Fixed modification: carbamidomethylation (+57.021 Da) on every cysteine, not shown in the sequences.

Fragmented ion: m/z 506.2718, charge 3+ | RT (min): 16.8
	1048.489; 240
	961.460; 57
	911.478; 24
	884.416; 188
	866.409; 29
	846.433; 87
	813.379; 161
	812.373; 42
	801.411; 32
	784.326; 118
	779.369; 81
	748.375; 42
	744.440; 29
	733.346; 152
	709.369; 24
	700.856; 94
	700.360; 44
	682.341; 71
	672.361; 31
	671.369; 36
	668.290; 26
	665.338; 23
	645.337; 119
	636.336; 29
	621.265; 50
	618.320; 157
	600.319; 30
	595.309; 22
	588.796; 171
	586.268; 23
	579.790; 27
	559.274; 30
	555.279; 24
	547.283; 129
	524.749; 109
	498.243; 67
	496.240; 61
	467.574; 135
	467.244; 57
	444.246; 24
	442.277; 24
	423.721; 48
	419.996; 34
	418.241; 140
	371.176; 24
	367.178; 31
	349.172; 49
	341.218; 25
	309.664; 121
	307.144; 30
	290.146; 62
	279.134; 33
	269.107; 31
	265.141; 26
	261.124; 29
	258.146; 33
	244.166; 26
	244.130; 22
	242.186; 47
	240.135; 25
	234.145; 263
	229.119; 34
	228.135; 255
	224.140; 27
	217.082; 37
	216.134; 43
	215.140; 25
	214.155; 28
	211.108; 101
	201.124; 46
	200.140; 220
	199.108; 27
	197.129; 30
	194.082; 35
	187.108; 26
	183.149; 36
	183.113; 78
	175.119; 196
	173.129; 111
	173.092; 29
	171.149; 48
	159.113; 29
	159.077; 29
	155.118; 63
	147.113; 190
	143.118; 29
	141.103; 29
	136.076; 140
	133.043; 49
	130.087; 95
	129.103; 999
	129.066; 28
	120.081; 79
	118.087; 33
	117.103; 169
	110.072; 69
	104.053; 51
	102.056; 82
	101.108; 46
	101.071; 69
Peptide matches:
* VQLKSDLDAEKDR [99%]
Elemental formula: C63H109N19O24
Monoisotopic mass: 1515.7893 Da
Bond coverage: 12 of 12
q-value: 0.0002
Observed mass: 1515.794 Da
Order not fixed by the main ion series: none
What each peak is: 101.071 is imm(Q); 101.108 is imm(K); 102.056 is imm(E); 175.119 is y1; 200.140 is a2; 211.108 is b2-17; 228.135 is b2; 265.141 is y4-18^2+; 290.146 is y2; 309.664 is y5^2+; 341.218 is b3; 367.178 is y6^2+; 418.241 is y3; 423.721 is y7^2+; 444.246 is internal LKSD; 524.749 is y9^2+; 547.283 is y4; 579.790 is y10-18^2+; 588.796 is y10^2+; 618.320 is y5; 636.336 is y11-18^2+; 645.337 is y11^2+; 671.369 is b6; 700.360 is y12-18^2+; 700.856 is y12-17^2+; 709.369 is y12^2+; 733.346 is y6; 846.433 is y7; 961.460 is y8; 1048.489 is y9

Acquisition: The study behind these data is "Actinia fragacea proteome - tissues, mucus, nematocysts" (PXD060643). Taxon: Actinia fragacea. Sample details: extract: SDT buffer protein extract, trypsin digest. Protein digestion was performed with trypsin. The mass spectrometer used was Q Exactive HF, with HCD as the fragmentation method.